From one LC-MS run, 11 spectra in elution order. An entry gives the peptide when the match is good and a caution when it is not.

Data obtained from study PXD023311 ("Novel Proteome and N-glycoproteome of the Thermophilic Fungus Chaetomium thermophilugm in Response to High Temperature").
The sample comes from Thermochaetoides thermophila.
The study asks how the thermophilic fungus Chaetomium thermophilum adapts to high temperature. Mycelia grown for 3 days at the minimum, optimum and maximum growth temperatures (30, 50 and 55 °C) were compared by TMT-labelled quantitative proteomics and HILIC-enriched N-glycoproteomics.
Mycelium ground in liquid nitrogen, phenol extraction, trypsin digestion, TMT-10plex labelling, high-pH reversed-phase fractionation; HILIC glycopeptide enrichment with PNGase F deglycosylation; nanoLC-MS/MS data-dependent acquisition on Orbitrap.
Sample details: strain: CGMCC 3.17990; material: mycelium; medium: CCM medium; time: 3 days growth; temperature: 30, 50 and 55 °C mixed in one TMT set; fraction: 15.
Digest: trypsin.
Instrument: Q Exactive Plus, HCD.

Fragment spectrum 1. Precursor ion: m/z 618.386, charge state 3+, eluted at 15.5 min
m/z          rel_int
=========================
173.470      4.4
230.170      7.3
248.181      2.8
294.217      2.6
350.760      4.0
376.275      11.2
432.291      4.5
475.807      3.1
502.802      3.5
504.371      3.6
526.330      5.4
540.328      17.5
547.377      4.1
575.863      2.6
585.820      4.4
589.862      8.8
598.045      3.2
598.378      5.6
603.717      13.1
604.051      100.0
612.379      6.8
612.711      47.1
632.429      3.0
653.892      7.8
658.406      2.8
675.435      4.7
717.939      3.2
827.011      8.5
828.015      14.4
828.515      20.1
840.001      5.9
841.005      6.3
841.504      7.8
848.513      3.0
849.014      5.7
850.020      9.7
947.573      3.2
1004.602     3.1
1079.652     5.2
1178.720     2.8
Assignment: none found

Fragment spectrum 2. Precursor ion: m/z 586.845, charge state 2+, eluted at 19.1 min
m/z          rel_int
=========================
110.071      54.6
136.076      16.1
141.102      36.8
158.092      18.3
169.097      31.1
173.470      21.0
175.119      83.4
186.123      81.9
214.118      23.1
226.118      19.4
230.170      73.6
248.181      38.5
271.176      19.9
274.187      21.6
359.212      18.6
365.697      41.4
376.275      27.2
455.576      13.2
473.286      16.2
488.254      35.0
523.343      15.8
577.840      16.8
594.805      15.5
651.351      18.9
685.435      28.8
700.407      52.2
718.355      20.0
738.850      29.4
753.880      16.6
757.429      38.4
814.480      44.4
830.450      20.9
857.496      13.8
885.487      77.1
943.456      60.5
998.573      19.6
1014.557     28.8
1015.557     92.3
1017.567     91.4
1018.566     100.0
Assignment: (tmt)-EEVLGQLR
Probability: 0.90
Close rivals: n/a
Bond coverage: 6 of 7; Protein match: Putative ABC transporter protein (CTHT_0039540, G0S4B1); Protein positions: 287-294; Species: Chaetomium thermophilum
Marked peaks: 158.092 y1-NH3, 175.119 y1, 230.170 whole tag, 271.176 y2-NH3, 359.212 b1, 473.286 y4, 488.254 b2, 577.840 parent-H2O 2+, 685.435 y6, 700.407 b4, 757.429 b5, 814.480 y7, 857.496 a6, 885.487 b6, 998.573 b7

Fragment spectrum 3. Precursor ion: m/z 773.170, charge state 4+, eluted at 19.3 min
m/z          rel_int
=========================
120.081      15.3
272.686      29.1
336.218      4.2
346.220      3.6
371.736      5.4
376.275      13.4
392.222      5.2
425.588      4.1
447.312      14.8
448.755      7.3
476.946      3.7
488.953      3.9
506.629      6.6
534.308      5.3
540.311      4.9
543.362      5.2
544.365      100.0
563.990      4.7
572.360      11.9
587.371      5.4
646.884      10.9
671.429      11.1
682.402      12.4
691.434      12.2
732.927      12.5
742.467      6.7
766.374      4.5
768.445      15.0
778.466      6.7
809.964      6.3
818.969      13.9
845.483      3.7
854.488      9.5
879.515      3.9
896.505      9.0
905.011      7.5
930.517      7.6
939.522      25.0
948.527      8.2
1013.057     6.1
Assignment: none found

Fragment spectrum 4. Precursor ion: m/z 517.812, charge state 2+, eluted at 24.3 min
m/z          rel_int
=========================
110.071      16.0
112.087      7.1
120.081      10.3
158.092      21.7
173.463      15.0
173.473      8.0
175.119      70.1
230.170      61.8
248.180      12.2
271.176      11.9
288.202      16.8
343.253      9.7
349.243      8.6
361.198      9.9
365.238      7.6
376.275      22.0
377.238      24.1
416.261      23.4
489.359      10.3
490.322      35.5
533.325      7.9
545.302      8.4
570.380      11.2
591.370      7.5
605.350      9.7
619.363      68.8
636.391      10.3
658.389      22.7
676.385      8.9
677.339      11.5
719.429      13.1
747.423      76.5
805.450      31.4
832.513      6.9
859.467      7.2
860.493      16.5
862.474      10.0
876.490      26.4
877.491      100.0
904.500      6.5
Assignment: (tmt)-FLGAEIR
Probability: 0.50
Close rivals: n/a
Marked peaks: 112.087 imm(R-NH3), 120.081 imm(F), 158.092 y1-NH3, 175.119 y1, 230.170 whole tag, 271.176 y2-NH3, 288.202 y2, 349.243 a1, 377.238 b1, 490.322 b2, 545.302 y5, 658.389 y6, 719.429 a5, 747.423 b5

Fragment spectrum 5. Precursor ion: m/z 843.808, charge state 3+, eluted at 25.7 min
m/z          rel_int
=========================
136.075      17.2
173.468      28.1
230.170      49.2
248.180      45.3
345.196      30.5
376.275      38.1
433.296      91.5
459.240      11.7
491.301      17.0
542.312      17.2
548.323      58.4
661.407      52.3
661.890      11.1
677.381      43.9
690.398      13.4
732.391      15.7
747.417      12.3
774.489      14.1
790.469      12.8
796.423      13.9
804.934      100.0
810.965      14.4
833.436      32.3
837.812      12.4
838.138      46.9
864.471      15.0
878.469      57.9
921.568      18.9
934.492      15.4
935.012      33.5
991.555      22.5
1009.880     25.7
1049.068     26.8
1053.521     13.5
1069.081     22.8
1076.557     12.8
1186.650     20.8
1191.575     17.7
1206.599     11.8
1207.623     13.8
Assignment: no peptide assigned

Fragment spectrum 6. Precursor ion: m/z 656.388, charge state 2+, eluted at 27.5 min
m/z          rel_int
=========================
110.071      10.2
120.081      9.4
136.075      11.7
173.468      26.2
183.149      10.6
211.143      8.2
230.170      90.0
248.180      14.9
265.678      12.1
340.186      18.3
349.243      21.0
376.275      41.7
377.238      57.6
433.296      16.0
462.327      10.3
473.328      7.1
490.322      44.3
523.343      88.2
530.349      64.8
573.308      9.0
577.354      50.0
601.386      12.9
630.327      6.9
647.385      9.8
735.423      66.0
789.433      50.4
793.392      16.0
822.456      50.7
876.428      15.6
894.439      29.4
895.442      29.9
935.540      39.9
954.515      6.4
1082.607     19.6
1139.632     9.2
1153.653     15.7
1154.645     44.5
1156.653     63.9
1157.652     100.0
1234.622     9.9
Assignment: (tmt)-FLSPDFK(tmt)
Probability: 0.70
Close rivals: n/a
Marked peaks: 120.081 imm(F), 230.170 whole tag, 349.243 a1, 376.275 y1, 377.238 b1, 462.327 a2, 490.322 b2, 523.343 y2, 577.354 b3, 647.385 parent-H2O 2+, 735.423 y4, 789.433 b5, 822.456 y5, 935.540 y6

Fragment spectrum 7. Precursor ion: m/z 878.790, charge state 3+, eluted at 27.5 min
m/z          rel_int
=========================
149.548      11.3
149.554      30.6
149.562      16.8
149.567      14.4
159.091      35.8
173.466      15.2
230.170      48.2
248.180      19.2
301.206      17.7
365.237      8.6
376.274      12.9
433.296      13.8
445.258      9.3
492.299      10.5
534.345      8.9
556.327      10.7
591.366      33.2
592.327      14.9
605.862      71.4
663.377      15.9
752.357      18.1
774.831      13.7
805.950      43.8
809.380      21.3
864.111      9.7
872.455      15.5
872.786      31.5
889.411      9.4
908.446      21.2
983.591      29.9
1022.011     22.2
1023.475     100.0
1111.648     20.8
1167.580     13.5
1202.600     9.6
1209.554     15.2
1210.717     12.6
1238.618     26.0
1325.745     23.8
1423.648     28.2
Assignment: none found

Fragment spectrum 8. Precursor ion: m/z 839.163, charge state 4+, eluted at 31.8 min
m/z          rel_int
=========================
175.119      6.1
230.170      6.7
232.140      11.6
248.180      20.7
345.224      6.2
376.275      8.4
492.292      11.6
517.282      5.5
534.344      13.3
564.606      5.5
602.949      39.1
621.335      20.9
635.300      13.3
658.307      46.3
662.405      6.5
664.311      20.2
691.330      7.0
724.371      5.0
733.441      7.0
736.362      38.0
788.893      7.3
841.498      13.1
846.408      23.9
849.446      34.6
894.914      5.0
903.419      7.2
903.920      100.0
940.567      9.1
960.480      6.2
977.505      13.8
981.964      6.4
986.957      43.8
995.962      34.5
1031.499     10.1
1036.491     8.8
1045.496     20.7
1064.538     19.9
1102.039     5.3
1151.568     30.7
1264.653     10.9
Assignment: no peptide assigned

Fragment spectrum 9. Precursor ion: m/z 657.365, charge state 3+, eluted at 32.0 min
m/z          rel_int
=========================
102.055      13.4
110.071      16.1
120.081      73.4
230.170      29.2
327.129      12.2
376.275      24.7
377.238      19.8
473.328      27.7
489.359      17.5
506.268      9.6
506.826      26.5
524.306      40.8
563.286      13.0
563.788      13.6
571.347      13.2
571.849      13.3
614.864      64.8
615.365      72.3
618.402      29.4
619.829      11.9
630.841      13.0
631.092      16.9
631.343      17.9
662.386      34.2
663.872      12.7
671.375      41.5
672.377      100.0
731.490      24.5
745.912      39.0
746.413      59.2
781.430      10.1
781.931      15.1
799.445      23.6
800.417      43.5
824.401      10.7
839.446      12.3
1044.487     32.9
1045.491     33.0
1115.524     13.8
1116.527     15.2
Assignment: (tmt)-FELFSTGDLAFK(tmt)H
Probability: 0.35
Close rivals: n/a
Marked peaks: 102.055 imm(E), 110.071 imm(H), 120.081 imm(F), 230.170 whole tag, 377.238 b1

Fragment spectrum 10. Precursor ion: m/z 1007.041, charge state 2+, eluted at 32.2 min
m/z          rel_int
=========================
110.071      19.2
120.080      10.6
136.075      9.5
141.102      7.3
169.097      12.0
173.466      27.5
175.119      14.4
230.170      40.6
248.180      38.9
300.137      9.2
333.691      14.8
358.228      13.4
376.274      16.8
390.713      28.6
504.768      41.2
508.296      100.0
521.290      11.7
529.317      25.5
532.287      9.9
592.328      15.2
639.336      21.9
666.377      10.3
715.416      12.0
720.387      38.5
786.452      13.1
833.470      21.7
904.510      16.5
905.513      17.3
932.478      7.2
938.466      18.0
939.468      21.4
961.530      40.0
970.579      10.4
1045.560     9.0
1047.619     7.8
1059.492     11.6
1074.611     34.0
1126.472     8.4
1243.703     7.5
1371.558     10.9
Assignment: none found

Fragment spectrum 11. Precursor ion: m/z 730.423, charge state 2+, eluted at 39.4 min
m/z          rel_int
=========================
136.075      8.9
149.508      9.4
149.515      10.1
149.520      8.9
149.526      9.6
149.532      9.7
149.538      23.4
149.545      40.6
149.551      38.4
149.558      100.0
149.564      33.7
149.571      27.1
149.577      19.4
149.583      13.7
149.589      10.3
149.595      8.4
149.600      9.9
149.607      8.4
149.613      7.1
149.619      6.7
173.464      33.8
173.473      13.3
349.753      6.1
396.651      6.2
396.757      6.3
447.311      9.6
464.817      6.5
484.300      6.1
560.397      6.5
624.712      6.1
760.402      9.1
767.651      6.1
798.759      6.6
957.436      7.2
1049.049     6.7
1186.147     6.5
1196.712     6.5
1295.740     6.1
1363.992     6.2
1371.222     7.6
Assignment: not identified